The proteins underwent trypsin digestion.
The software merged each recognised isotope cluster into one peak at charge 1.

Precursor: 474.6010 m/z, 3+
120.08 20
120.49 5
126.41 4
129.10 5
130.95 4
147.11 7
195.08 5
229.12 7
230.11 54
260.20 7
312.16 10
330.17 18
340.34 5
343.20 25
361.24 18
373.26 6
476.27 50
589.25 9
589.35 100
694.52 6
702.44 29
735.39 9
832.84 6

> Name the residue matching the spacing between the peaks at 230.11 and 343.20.
The peaks are 113.09 apart, matching leucine or isoleucine (L/I) with residue mass 113.08.

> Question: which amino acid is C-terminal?
K, that is, lysine.

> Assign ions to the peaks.
mz,ion
147.11,y1+ +K
260.20,y2+ +L
361.24,y3+ +T
476.27,y4+ +D
589.35,y5+ +L
702.44,y6+ +I
230.11,b2+ +TQ
343.20,b3+ +I
129.10,y1-H2O+
229.12,internal-LD
312.16,internal-LDT-H2O
330.17,internal-LDT
120.08,immonium F

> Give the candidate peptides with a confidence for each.
TQIFTEILDTLK
Assignment confidence: 99%
Other candidates: -

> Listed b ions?
b2 and b3.

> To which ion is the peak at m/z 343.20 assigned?
The ion observed at m/z 343.20 is b3+. It represents the first 3 residues (TQI), charge 1+.